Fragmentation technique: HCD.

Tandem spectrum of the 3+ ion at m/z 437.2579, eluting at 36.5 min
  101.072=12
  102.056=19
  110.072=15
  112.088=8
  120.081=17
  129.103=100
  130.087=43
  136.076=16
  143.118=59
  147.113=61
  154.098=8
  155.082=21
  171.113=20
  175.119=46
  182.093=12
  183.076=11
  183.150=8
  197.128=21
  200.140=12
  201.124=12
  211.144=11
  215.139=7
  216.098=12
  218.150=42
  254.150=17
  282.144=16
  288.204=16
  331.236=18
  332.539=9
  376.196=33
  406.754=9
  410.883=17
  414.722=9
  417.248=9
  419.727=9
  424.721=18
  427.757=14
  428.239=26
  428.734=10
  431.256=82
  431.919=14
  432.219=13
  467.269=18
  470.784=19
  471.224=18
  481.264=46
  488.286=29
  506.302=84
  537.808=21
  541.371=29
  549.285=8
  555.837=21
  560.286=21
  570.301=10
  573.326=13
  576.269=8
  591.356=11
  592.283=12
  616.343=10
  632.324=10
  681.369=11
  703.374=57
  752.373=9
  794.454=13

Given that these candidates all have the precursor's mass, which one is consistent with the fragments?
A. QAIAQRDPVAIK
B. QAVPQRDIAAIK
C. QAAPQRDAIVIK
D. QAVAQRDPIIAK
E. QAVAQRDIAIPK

Option D.

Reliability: firm, 99%
Peak annotations:
| m/z | ion |
|---|---|
| 129.103 | y1-H2O |
| 506.302 | y9²⁺ |
| 431.256 | precursor-H2O³⁺ |
| 147.113 | y1 |
| 143.118 | int AV-CO |
| 481.264 | b9-H2O²⁺ |
| 130.087 | y1-NH3 |
| 218.150 | y2 |
| 376.196 | b7-H2O²⁺ |
| 541.371 | y5 |
| 555.837 | y10²⁺ |
| 537.808 | b10-H2O²⁺ |
| 171.113 | int AV |
| 470.784 | y8²⁺ |
| 331.236 | y3 |
| 424.721 | b8-H2O²⁺ |
| 282.144 | b3-NH3 |
| 573.326 | b11-H2O²⁺ |
| 200.140 | y2-H2O |
| 201.124 | y2-NH3 |
| 101.072 | a1 |
| 182.093 | b2-H2O |
| 591.356 | y11²⁺ |
| 211.144 | int PI |
| 183.076 | b2-NH3 |
| 752.373 | b7-NH3 |
| 406.754 | y7²⁺ |
| 112.088 | immonium R-NH3 |
| 183.150 | int PI-CO |